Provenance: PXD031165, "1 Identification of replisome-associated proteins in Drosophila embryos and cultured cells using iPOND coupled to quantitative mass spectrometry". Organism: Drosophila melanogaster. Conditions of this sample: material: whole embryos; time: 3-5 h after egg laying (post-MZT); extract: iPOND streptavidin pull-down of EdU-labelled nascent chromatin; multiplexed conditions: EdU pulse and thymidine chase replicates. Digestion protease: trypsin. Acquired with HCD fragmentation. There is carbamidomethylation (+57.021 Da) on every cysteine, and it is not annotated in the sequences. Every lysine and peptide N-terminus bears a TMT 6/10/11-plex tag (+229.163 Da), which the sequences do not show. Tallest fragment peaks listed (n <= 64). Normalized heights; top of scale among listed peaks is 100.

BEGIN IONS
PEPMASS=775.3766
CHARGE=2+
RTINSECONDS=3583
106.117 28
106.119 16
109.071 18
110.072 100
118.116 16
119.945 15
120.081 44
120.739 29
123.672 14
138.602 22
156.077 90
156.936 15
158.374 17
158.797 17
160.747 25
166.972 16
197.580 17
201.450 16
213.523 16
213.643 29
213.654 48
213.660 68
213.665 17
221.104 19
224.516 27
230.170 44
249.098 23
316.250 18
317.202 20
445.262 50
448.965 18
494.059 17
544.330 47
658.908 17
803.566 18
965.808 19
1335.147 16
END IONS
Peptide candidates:
1. SQVFSTASDNQH (0.35)
Peak labels: 156.08 (y1) | 317.20 (b1) | 445.26 (b2) | 544.33 (b3) | 110.07 (imm(H)) | 120.08 (imm(F)) | 230.17 (intact tag)